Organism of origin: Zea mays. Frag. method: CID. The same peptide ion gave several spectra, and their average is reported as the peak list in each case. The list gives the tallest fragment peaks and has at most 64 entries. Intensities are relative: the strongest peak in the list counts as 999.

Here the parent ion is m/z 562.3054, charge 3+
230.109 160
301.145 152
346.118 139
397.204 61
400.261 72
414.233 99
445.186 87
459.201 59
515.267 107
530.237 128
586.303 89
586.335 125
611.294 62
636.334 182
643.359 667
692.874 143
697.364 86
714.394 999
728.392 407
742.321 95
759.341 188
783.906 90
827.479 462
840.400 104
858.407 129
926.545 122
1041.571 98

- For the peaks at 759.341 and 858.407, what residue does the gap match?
  The interval measures 99.066 and matches valine (V), residue mass 99.068.

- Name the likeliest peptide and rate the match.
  {"TQALTEDVIAGWRPK": 0.99}

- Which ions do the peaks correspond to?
  400.261 y3+, 586.335 y4+, 643.359 y5+, 714.394 y6+, 827.479 y7+, 926.545 y8+, 1041.571 y9+, 636.334 y11++, 692.874 y12++, 728.392 y13++, 230.109 b2+, 301.145 b3+, 414.233 b4+, 759.341 b7+, 858.407 b8+, 697.364 y6-NH3+, 783.906 y14-NH3++, 397.204 b4-NH3+, 742.321 b7-NH3+, 840.400 b8-H2O+, 346.118 int. TED, 445.186 int. TEDV, 459.201 int. LTED

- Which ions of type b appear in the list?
  b2, b3, b4, b7 and b8.

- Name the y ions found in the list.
  y3, y4, y5, y6, y7, y8, y9, y11, y12 and y13.

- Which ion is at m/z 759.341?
  Ion: b7+. m/z: 759.341. Corresponds to the first 7 residues (TQALTED), charge 1+.